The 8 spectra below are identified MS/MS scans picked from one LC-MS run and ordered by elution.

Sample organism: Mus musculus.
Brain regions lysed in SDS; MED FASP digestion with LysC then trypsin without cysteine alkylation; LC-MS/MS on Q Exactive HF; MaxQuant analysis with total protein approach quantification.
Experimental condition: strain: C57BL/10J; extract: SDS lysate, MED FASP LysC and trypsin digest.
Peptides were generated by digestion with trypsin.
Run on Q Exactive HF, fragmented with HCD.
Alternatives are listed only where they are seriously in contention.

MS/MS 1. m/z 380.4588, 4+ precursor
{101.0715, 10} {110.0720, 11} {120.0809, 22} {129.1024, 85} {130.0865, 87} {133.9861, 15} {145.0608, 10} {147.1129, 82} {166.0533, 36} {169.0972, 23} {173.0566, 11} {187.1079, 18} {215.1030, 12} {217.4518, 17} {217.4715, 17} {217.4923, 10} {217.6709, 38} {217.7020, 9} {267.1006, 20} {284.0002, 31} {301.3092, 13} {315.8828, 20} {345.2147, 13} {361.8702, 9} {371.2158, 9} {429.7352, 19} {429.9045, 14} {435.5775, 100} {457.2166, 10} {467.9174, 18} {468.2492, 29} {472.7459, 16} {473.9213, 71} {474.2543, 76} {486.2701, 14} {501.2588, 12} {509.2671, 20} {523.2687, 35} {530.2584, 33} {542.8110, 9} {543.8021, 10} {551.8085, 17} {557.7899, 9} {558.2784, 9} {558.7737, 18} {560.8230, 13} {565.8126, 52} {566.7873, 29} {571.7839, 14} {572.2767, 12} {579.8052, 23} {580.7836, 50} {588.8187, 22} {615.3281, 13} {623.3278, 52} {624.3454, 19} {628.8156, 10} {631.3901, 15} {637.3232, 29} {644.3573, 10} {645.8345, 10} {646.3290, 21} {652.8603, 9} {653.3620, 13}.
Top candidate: VDGQRFGQNRTIK - 0.90
Mods: none
Molecular formula: C64H107N23O20
Precursor error: -0.1 ppm
Protein's organism: Mus musculus
Residues whose order the peaks leave open: G3-Q8, N9-I12
Explained peaks: 101.0715 = immonium Q; 120.0809 = immonium F; 129.1024 = y1-H2O; 130.0865 = y1-NH3; 147.1129 = y1; 187.1079 = a2; 215.1030 = b2; 435.5775 = y11+++; 457.2166 = internal DGQR; 473.9213 = y12+++; 474.2543 = y12+++ 13C; 551.8085 = y9-NH3++; 631.3901 = y5; 652.8603 = y11++; 653.3620 = y11++ 13C

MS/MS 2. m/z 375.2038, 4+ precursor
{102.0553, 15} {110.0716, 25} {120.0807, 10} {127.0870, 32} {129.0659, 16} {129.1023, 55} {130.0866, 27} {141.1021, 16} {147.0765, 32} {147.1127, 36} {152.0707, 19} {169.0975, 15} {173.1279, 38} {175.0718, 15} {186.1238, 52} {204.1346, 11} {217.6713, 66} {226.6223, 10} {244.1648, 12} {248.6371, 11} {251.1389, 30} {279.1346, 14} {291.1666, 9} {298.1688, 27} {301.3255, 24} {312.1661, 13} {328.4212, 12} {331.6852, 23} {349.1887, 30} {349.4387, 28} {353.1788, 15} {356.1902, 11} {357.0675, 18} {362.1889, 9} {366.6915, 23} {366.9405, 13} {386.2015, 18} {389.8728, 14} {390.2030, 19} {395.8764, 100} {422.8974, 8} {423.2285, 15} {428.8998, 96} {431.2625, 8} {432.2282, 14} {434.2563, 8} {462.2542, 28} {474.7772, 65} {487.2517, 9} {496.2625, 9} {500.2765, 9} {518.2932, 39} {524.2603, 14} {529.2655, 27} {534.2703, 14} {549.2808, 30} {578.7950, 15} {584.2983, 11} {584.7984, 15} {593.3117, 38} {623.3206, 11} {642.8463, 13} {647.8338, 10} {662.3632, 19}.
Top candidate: NVVTREHLDRMK - 0.99
Mods: none
Molecular formula: C62H108N22O19S
Precursor error: -1.4 ppm
Residues whose order the peaks leave open: N1-V2, R5-H7, R10-M11
Explained peaks: 102.0553 = immonium E; 110.0716 = immonium H; 129.1023 = y1-H2O; 130.0866 = y1-NH3; 147.1127 = y1; 186.1238 = a2; 331.6852 = y5++; 362.1889 = y8+++; 395.8764 = y9+++; 428.8998 = y10+++; 434.2563 = y3; 524.2603 = b9-NH3++; 534.2703 = y8-NH3++; 549.2808 = y4; 584.7984 = y9-NH3++; 593.3117 = y9++; 642.8463 = y10++; 662.3632 = y5

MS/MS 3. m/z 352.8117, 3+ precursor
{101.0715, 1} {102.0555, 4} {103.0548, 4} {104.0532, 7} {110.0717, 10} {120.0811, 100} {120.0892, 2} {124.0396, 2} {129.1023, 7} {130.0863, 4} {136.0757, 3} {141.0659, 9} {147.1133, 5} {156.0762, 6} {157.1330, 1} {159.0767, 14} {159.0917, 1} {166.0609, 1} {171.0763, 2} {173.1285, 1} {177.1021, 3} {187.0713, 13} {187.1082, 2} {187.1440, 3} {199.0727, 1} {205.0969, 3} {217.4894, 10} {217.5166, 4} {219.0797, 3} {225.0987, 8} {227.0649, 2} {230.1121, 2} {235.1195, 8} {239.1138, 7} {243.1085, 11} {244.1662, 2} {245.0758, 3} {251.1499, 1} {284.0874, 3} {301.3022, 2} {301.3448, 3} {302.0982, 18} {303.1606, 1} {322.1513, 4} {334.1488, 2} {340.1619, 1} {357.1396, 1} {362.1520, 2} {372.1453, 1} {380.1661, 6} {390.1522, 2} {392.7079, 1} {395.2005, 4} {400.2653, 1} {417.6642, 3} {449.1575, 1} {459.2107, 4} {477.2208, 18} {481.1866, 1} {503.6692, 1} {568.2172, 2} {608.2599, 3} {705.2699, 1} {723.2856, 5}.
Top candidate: FGEDMPHSH - 0.99
Mods: none
Molecular formula: C45H61N13O15S
Precursor error: +0.2 ppm
Protein's organism: Mus musculus
Residues whose order the peaks leave open: F1-G2
Explained peaks: 102.0555 = immonium E; 104.0532 = immonium M; 110.0717 = immonium H; 120.0811 = immonium F; 156.0762 = y1; 159.0767 = internal GE-CO; 177.1021 = a2; 187.0713 = internal GE; 205.0969 = b2; 225.0987 = y2-H2O; 227.0649 = internal ED-H2O; 230.1121 = y4-H2O++; 235.1195 = internal PH; 239.1138 = y4++; 243.1085 = y2; 245.0758 = internal ED; 284.0874 = internal GED-H2O; 302.0982 = internal GED; 322.1513 = internal PHS; 362.1520 = y6++; 380.1661 = y3; 417.6642 = y7-H2O++; 459.2107 = y4-H2O; 477.2208 = y4; 481.1866 = internal DMPH; 608.2599 = y5; 705.2699 = y6-H2O; 723.2856 = y6

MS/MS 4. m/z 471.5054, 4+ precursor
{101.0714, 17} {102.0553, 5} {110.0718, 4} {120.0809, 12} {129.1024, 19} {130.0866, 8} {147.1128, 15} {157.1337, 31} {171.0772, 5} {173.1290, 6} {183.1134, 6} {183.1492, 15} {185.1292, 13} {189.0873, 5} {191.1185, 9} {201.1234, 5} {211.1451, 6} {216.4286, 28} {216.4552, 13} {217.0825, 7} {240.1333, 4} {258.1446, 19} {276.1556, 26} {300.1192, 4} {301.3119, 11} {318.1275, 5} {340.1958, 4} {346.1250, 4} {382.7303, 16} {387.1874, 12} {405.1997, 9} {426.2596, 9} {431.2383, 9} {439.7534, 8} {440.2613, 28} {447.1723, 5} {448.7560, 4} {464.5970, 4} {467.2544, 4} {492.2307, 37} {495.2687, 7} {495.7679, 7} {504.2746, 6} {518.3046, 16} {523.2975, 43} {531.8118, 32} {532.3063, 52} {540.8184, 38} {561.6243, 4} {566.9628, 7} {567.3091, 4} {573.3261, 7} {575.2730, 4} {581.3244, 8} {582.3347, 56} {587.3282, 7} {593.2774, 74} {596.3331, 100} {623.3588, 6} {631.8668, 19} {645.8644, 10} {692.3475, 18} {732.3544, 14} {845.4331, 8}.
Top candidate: ALPRPRSTPSQVTSEEK - 0.99
Mods: none
Molecular formula: C79H135N25O28
Precursor error: +0.9 ppm
Protein's organism: Mus musculus
Residues whose order the peaks leave open: A1-L2, P3-T8, P9-S10
Explained peaks: 101.0714 = immonium Q; 102.0553 = immonium E; 129.1024 = y1-H2O; 130.0866 = y1-NH3; 147.1128 = y1; 157.1337 = a2; 171.0772 = internal ST-H2O; 173.1290 = internal VT-CO; 183.1134 = internal VT-H2O; 183.1492 = internal LP-CO; 185.1292 = b2; 189.0873 = internal ST; 201.1234 = internal VT; 211.1451 = internal LP; 217.0825 = internal SE; 258.1446 = y2-H2O; 276.1556 = y2; 300.1192 = internal TSE-H2O; 318.1275 = internal TSE; 346.1250 = internal SEE; 387.1874 = y3-H2O; 405.1997 = y3; 440.2613 = b8++; 447.1723 = internal TSEE; 464.5970 = b13+++; 492.2307 = y4; 518.3046 = b5-NH3; 523.2975 = b10-H2O++; 532.3063 = b10++; 566.9628 = y15+++; 575.2730 = y5-H2O; 587.3282 = b11-H2O++; 593.2774 = y5; 596.3331 = b11++; 645.8644 = b12++; 692.3475 = y6

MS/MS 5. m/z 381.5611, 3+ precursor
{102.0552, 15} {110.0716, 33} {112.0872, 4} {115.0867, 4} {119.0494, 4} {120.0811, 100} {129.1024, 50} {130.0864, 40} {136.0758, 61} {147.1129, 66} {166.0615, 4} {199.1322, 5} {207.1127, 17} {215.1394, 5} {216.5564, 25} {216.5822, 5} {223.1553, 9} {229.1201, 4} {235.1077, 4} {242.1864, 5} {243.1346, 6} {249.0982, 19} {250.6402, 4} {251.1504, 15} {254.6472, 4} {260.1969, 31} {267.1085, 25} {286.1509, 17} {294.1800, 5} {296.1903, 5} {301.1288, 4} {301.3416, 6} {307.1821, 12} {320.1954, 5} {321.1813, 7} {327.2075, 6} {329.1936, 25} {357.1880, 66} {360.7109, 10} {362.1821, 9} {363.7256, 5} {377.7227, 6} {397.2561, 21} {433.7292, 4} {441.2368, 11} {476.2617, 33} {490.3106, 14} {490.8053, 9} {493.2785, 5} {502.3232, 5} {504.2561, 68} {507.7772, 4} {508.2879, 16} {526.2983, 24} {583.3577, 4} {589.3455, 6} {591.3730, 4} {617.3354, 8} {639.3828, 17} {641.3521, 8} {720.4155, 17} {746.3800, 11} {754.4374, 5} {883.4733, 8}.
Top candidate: YHRALLELK - 0.99
Mods: none
Molecular formula: C53H87N15O13
Precursor error: +0.6 ppm
Protein's organism: Mus musculus
Residues whose order the peaks leave open: A4-L5
Explained peaks: 102.0552 = immonium E; 110.0716 = immonium H; 112.0872 = immonium R-NH3; 129.1024 = y1-H2O; 130.0864 = y1-NH3; 136.0758 = immonium Y; 147.1129 = y1; 229.1201 = b3++; 242.1864 = y2-H2O; 260.1969 = y2; 301.1288 = b2; 321.1813 = b5++; 327.2075 = y8+++; 377.7227 = b6++; 433.7292 = b7-NH3++; 490.3106 = y8++; 502.3232 = y4; 641.3521 = b5; 754.4374 = b6; 883.4733 = b7
Probably co-isolated: REAFLEHLK (3+), giving 286.1509 = b2; 357.1880 = b3; 397.2561 = y3; 504.2561 = b4; 526.2983 = y4; 639.3828 = y5; 746.3800 = b6

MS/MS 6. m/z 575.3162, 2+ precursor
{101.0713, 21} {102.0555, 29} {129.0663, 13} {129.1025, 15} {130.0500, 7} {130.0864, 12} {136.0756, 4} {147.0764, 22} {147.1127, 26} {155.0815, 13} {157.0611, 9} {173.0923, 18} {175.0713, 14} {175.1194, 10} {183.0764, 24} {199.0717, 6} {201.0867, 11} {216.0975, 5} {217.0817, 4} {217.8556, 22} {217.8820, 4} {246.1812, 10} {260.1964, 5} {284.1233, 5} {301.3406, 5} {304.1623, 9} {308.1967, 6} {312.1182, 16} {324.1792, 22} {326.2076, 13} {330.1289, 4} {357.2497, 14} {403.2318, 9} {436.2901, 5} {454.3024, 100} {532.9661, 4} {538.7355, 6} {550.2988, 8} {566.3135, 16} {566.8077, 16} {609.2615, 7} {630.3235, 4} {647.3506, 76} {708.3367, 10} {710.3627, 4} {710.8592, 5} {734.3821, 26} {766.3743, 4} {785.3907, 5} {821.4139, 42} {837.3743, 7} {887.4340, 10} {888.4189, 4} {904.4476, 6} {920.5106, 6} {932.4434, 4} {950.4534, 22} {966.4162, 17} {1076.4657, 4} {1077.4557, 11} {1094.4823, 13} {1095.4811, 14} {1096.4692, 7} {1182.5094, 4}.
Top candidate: QTFERLEVK - 0.90
Mods: none
Molecular formula: C51H84N14O16
Precursor error: -1.0 ppm
Protein's organism: Mus musculus
Residues whose order the peaks leave open: Q1-T2, F3-E7
Explained peaks: 101.0713 = a1; 102.0555 = immonium E; 129.1025 = y1-H2O; 130.0864 = y1-NH3; 147.1127 = y1; 246.1812 = y2; 566.3135 = precursor-H2O++; 566.8077 = precursor-NH3++; 887.4340 = b7-NH3; 904.4476 = b7; 920.5106 = y7

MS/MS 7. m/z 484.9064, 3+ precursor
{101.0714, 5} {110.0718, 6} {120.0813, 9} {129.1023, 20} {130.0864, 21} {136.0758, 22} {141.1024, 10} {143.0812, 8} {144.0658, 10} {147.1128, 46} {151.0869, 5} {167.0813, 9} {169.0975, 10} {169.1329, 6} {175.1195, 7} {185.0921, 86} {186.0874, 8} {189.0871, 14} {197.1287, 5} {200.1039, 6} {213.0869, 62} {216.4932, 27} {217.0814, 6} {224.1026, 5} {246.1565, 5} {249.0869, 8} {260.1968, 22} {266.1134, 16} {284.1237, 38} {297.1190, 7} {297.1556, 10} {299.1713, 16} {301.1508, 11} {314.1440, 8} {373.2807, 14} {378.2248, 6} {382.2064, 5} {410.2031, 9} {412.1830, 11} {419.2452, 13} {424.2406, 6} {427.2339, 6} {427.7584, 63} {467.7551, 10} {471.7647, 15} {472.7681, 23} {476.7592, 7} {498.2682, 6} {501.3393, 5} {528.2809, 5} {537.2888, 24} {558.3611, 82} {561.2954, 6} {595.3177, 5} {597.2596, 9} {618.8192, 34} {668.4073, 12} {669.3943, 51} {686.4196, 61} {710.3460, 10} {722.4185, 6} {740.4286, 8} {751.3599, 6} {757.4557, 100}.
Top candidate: DTYEGSRDVLAAR - 0.90
Mods: none
Molecular formula: C60H97N19O23
Precursor error: -2.1 ppm
Protein's organism: Mus musculus
Residues whose order the peaks leave open: D1-T2, G5-A11
Explained peaks: 136.0758 = immonium Y; 175.1195 = y1; 189.0871 = a2; 217.0814 = b2; 246.1565 = y2; 472.7681 = y9++; 528.2809 = y10-H2O++; 537.2888 = y10++; 618.8192 = y11++
Probably co-isolated: DPAQGQLLK (2+), giving 147.1128 = y1; 213.0869 = b2; 260.1968 = y2; 284.1237 = b3; 373.2807 = y3; 412.1830 = b4; 501.3393 = y4; 558.3611 = y5; 597.2596 = b6; 686.4196 = y6; 710.3460 = b7; 757.4557 = y7

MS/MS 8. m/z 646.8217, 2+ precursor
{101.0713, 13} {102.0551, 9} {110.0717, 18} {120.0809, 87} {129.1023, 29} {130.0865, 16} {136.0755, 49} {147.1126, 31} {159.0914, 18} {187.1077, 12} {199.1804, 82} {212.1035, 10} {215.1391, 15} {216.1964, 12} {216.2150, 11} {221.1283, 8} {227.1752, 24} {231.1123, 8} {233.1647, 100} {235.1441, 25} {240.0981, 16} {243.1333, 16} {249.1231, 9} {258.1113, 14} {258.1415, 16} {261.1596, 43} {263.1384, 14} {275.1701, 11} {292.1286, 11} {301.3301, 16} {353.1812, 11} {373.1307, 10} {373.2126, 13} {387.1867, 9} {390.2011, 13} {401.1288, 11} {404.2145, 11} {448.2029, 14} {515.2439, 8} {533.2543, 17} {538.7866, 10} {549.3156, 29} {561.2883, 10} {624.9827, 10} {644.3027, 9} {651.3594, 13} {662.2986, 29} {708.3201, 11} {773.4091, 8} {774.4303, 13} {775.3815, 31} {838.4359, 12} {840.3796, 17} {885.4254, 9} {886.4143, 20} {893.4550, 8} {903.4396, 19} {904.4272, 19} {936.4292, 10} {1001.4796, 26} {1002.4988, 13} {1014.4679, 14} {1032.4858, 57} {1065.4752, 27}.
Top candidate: FLEQLEEQEK - 0.99
Mods: none
Molecular formula: C57H89N13O21
Precursor error: -0.6 ppm
Protein's organism: Mus musculus
Residues whose order the peaks leave open: F1-L2, Q8-E9
Explained peaks: 101.0713 = immonium Q; 102.0551 = immonium E; 120.0809 = immonium F; 129.1023 = y1-H2O; 130.0865 = y1-NH3; 147.1126 = y1; 215.1391 = internal LE-CO; 233.1647 = a2; 243.1333 = internal LE; 258.1415 = y2-H2O; 261.1596 = b2; 387.1867 = y3-NH3; 390.2011 = b3; 404.2145 = y3; 515.2439 = y4-H2O; 533.2543 = y4; 662.2986 = y5; 775.3815 = y6; 885.4254 = y7-H2O; 886.4143 = y7-NH3; 903.4396 = y7; 1014.4679 = y8-H2O; 1032.4858 = y8